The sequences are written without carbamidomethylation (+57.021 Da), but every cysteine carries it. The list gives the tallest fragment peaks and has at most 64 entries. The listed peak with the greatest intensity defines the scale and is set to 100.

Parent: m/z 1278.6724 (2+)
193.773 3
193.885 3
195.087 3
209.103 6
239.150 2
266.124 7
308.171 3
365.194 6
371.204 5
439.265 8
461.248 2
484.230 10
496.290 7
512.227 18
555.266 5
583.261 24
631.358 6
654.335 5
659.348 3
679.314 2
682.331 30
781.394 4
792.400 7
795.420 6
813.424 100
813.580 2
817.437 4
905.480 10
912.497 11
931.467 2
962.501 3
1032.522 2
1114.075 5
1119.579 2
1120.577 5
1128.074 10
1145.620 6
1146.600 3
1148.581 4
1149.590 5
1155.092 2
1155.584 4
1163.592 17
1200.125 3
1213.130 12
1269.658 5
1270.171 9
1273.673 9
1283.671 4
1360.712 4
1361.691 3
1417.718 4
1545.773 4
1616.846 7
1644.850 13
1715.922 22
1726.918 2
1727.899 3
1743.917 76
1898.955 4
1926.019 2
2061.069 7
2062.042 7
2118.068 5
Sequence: VRDFIWNTLQSGQVVPGYGHAVL - very strong, 99%
Modified residues: none
Molecular formula: C118H178N32O32
Backbone bonds with an ion: 18 of 22
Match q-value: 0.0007
Protein match: Citrate synthase (NEMVEDRAFT_v1g82156, A7RI62)
Location: 296-318
Protein's organism: Nematostella vectensis
Residues whose order the peaks leave open: V1-D3, F4-I5, P16-G17
Annotation: y4 at 439.265 | y5 at 496.290 | y6 at 659.348 | y8 at 813.424 | y9 at 912.497 | y13 at 1283.671 | y18 at 1926.019 | b3 at 371.204 | b5 at 631.358 | b6 at 817.437 | b7 at 931.467 | b8 at 1032.522 | b9 at 1145.620 | b10 at 1273.673 | b11 at 1360.712 | b12 at 1417.718 | b13 at 1545.773 | b14 at 1644.850 | b15 at 1743.917 | b18 at 2061.069 | b19 at 2118.068 | b20++ at 1128.074 | b21++ at 1163.592 | b22++ at 1213.130 | b2-NH3 at 239.150 | b15-NH3 at 1726.918 | b20-NH3++ at 1119.579 | b21-NH3++ at 1155.092 | a14 at 1616.846 | a15 at 1715.922 | prec-H2O++ at 1269.658 | prec-NH3++ at 1270.171 | int(GH) at 195.087 | int(HA) at 209.103 | int(GHA) at 266.124 | int(HAV) at 308.171 | int(GHAV) at 365.194 | int(PGYGH) at 512.227 | int(PGYGHA) at 583.261 | b21-NH3++ 13C at 1155.584

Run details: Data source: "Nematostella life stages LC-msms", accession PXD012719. The sample was obtained from Nematostella vectensis. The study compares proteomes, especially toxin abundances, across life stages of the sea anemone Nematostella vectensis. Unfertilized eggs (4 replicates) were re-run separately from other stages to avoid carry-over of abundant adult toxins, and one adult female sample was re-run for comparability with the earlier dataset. The sample was digested using trypsin. Precursors were fragmented using HCD; instrument: Q Exactive.